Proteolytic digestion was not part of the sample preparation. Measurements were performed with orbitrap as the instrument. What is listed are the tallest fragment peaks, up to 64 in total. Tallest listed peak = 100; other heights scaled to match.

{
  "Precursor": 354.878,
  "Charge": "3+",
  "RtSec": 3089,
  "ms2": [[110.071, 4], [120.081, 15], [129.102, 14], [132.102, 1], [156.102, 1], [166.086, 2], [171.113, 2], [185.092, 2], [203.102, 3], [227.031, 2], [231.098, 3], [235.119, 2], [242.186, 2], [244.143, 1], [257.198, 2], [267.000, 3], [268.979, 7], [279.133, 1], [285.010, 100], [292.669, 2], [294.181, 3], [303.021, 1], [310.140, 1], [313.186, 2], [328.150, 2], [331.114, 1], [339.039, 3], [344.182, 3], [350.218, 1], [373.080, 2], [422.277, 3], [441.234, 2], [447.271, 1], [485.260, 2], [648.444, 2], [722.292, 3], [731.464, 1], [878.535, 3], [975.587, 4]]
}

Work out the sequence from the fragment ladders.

Taking the precursor at m/z 354.878 with its charge of 3+, we get a neutral mass of 1061.612 Da.

The y ions, taken from the C-terminus, build up from water plus a proton (19.018):
y1 166.086: +147.068 = F
y2 294.181: +128.095 = K
y3 422.277: +128.096 = K
y5 648.444: +226.167 = a mass that would fit L/I + L/I
y7 878.535: +230.091 = a gap, perhaps E + T, or M + V
y8 975.587: +97.052 = P
End of the y ladder to MH+: 87.03 = S

That gives SP<230.091><226.167>KKF; these steps do not settle the rest.

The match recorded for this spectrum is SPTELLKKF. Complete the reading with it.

Gap 230.091 -> TE (230.090)
Gap 226.167 -> LL (226.168)
Its calculated mass is 1061.612 Da, and the precursor gives 1061.612.

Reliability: confident, 99%
Labelled peaks: 120.081 immonium F, 975.587 y8, 294.181 y2, 422.277 y3, 878.535 y7, 185.092 b2, 166.086 y1, 648.444 y5